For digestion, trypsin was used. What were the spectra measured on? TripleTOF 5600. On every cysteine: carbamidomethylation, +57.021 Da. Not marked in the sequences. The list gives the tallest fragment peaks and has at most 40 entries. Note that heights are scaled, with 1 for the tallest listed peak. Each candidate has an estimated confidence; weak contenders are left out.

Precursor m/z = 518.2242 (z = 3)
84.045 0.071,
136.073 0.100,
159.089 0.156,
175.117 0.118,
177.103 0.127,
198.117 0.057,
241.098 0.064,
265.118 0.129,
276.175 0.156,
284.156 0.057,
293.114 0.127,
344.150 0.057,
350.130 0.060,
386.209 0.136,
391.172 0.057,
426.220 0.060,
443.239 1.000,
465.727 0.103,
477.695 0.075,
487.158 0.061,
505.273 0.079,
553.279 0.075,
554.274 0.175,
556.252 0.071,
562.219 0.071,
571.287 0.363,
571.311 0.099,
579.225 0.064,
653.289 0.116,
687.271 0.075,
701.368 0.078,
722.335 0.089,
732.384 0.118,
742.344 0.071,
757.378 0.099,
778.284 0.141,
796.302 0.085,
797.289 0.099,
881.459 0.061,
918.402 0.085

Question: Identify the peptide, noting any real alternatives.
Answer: YEQGTGCWQGPNR, very strong, 99%

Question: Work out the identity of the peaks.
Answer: y4 443.239, y5 571.287, y5-NH3 554.274, W immonium 159.089, b7-H2O 778.284, y3 386.209, a2 265.118, b2 293.114, y1 175.117, Y immonium 136.073, y6 757.378, b7 796.302, b5-NH3 562.219, E-H2O immonium 84.045